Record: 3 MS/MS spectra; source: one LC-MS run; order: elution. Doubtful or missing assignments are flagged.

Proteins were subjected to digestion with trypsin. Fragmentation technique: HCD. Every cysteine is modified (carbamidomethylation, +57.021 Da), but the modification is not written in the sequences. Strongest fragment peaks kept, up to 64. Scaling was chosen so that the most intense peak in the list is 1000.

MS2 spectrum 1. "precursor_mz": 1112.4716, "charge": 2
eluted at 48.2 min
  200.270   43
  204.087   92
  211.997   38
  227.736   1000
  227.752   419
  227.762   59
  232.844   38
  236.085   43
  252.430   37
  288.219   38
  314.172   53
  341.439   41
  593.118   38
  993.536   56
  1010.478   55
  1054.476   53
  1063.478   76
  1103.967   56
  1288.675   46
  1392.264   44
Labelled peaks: [(1063.478, "y10"), (1103.967, "precursor-NH3(2+)")]
Top candidate: CHCSPGYVAEPGPPHCAAKE (prob. 0.40)
Observed mass: 2222.929 Da

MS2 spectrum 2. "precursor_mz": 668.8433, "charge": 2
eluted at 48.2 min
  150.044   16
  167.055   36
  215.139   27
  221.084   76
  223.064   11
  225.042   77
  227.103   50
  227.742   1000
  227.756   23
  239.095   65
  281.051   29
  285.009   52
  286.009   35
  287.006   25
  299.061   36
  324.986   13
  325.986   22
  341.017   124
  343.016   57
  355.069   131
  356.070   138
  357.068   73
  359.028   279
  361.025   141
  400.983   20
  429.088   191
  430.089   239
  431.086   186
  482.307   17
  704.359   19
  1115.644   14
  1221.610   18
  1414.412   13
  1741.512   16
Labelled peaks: [(704.359, "b6"), (1221.610, "b11"), (227.103, "y2-H2O"), (215.139, "a2")]
Top candidate: EIVTNFLAGFEP (prob. 0.60)
Observed mass: 1335.672 Da

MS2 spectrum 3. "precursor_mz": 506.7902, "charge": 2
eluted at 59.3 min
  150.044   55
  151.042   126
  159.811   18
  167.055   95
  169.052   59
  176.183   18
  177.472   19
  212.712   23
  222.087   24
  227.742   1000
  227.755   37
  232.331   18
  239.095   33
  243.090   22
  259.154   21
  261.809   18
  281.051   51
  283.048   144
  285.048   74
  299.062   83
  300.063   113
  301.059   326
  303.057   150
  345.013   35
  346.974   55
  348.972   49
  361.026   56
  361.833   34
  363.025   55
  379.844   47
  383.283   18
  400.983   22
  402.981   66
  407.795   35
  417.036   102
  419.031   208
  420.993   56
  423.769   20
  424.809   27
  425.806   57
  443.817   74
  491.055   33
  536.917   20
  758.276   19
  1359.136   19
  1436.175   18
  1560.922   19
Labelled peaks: none
Top candidate: unassigned
Observed mass: 1011.566 Da